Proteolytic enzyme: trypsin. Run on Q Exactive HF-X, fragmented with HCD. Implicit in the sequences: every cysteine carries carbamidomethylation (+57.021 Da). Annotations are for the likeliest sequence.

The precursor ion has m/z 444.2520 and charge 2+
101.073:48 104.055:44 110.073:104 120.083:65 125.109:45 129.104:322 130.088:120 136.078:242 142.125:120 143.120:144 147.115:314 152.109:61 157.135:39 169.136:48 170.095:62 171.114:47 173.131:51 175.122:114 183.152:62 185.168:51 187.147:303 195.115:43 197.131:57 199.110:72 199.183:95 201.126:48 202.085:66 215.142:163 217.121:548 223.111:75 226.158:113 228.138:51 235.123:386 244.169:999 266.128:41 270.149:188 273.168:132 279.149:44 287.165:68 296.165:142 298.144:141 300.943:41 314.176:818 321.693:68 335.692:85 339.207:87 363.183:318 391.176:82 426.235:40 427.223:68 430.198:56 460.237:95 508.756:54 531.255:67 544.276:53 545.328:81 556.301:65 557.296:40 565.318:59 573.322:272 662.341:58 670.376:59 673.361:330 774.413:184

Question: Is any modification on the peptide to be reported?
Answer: No, nothing to report.

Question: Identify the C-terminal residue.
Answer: Lysine (K)

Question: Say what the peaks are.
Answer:
ion	m/z
y(1) +K	147.115
y(2) +P	244.169
y(6)	673.361
y(7) +T	774.413
b(2) +LT	215.142
y(1)-H2O	129.104
y(1)-NH3	130.088
y(2)-H2O	226.158
b(2)-H2O	197.131
a(2)	187.147
int(SNLD)	430.198

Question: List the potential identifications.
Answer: {"LTSNLDPK": "99%"}